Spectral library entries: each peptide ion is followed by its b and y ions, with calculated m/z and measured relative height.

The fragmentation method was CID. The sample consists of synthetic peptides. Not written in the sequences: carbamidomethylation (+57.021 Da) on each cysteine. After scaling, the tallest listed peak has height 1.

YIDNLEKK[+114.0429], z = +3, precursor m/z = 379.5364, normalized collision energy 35
-----
mz[195.13]=0.020 (y2 2+)
mz[259.65]=0.020 (y3 2+)
mz[261.16]=0.080 (y1)
mz[277.15]=0.360 (b2)
mz[316.19]=0.050 (y4 2+)
mz[373.21]=0.060 (y5 2+)
mz[389.25]=0.100 (y2)
mz[392.18]=0.020 (b3)
mz[430.73]=1.000 (y6 2+)
mz[487.27]=0.260 (y7 2+)
mz[506.22]=0.100 (b4)
mz[518.29]=0.250 (y3)
mz[619.31]=0.030 (b5)
mz[631.38]=0.160 (y4)
mz[745.42]=0.020 (y5)
mz[748.35]=0.030 (b6)
-----

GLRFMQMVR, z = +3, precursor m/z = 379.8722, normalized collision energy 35
-----
mz[171.11]=0.070 (b2)
mz[175.12]=0.060 (y1)
mz[203.12]=0.050 (y3 2+)
mz[267.15]=0.090 (y4 2+)
mz[274.19]=0.290 (y2)
mz[303.17]=0.230 (b5 2+)
mz[327.21]=0.040 (b3)
mz[332.67]=0.030 (y5 2+)
mz[367.19]=0.330 (b6 2+)
mz[405.23]=1.000 (y3)
mz[406.20]=0.230 (y6 2+)
mz[432.71]=0.100 (b7 2+)
mz[474.28]=0.050 (b4)
mz[482.25]=0.020 (b8 2+)
mz[484.25]=0.490 (y7 2+)
mz[533.29]=0.380 (y4)
mz[605.32]=0.130 (b5)
mz[733.38]=0.060 (b6)
-----

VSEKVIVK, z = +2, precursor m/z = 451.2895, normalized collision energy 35
-----
mz[147.11]=0.105 (y1)
mz[187.11]=0.105 (b2)
mz[246.18]=0.105 (y2)
mz[358.24]=0.053 (y6 2+)
mz[359.27]=0.105 (y3)
mz[401.76]=1.000 (y7 2+)
mz[458.33]=0.053 (y4)
mz[543.31]=0.053 (b5)
mz[586.43]=0.158 (y5)
mz[656.40]=0.158 (b6)
mz[715.47]=0.368 (y6)
mz[755.47]=0.421 (b7)
mz[802.50]=0.211 (y7)
-----

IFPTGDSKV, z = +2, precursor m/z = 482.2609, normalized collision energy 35
-----
mz[261.16]=0.360 (b2)
mz[333.21]=0.030 (y3)
mz[352.18]=0.650 (y7 2+)
mz[423.72]=0.060 (b8 2+)
mz[425.72]=0.040 (y8 2+)
mz[459.26]=0.040 (b4)
mz[505.26]=0.020 (y5)
mz[606.31]=0.010 (y6)
mz[631.31]=0.020 (b6)
mz[703.36]=1.000 (y7)
mz[846.44]=0.020 (b8)
-----

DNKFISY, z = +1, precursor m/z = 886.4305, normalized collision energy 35
-----
mz[269.11]=0.010 (y2)
mz[358.17]=0.100 (b3)
mz[505.24]=0.440 (b4)
mz[529.27]=0.030 (y4)
mz[618.32]=1.000 (b5)
mz[657.36]=0.110 (y5)
mz[705.36]=0.430 (b6)
mz[771.40]=0.340 (y6)
-----

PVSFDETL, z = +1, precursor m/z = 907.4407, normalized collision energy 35
-----
mz[284.16]=0.050 (b3)
mz[362.19]=0.020 (y3)
mz[431.23]=0.160 (b4)
mz[477.22]=0.020 (y4)
mz[546.26]=1.000 (b5)
mz[624.29]=0.140 (y5)
mz[675.30]=0.820 (b6)
mz[711.32]=0.230 (y6)
mz[776.35]=0.830 (b7)
mz[810.39]=0.030 (y7)
-----

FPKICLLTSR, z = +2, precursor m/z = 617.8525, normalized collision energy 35
-----
mz[245.13]=0.030 (b2)
mz[262.15]=0.010 (y2)
mz[363.20]=0.050 (y3)
mz[373.22]=0.060 (b3)
mz[476.28]=0.050 (y4)
mz[486.31]=0.120 (b4)
mz[487.28]=0.100 (b8 2+)
mz[495.79]=1.000 (y8 2+)
mz[544.32]=0.470 (y9 2+)
mz[589.37]=0.090 (y5)
mz[646.34]=0.020 (b5)
mz[749.40]=0.380 (y6)
mz[759.42]=0.020 (b6)
mz[862.48]=0.300 (y7)
mz[872.51]=0.040 (b7)
mz[973.55]=0.020 (b8)
mz[990.58]=0.140 (y8)
-----

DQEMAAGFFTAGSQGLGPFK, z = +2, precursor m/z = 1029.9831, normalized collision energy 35
-----
mz[373.14]=0.080 (b3)
mz[391.23]=0.100 (y3)
mz[448.26]=0.330 (y4)
mz[481.26]=0.010 (y10 2+)
mz[504.18]=0.040 (b4)
mz[561.34]=0.060 (y5)
mz[575.21]=0.110 (b5)
mz[605.32]=0.020 (y12 2+)
mz[618.36]=0.290 (y6)
mz[646.25]=0.160 (b6)
mz[703.27]=0.130 (b7)
mz[746.42]=0.140 (y7)
mz[778.40]=0.040 (y16 2+)
mz[833.45]=0.340 (y8)
mz[843.92]=0.040 (y17 2+)
mz[850.34]=0.420 (b8)
mz[890.47]=1.000 (y9)
mz[908.44]=0.120 (y18 2+)
mz[961.51]=0.430 (y10)
mz[972.47]=0.060 (y19 2+)
mz[997.41]=0.360 (b9)
mz[1062.56]=0.660 (y11)
mz[1098.46]=0.240 (b10)
mz[1169.49]=0.330 (b11)
mz[1209.63]=0.860 (y12)
mz[1226.51]=0.120 (b12)
mz[1313.55]=0.100 (b13)
mz[1356.69]=0.270 (y13)
mz[1413.72]=0.680 (y14)
mz[1441.61]=0.140 (b14)
mz[1484.75]=0.310 (y15)
mz[1498.63]=0.050 (b15)
mz[1555.79]=0.160 (y16)
mz[1611.71]=0.260 (b16)
mz[1668.73]=0.090 (b17)
mz[1686.83]=0.040 (y17)
mz[1815.87]=0.010 (y18)
mz[1912.85]=0.020 (b19)
-----

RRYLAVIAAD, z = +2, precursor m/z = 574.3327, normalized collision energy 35
-----
mz[205.08]=0.030 (y2)
mz[276.12]=0.020 (y3)
mz[313.21]=0.030 (b2)
mz[330.70]=0.080 (b5 2+)
mz[380.23]=0.300 (b6 2+)
mz[389.20]=0.020 (y4)
mz[436.78]=0.600 (b7 2+)
mz[472.30]=0.750 (b8 2+)
mz[476.27]=0.010 (b3)
mz[488.27]=0.020 (y5)
mz[496.28]=0.010 (y9 2+)
mz[507.81]=1.000 (b9 2+)
mz[559.31]=0.030 (y6)
mz[589.36]=0.020 (b4)
mz[660.39]=0.040 (b5)
mz[759.46]=0.090 (b6)
mz[872.55]=0.050 (b7)
mz[943.58]=0.030 (b8)
mz[991.56]=0.020 (y9)
-----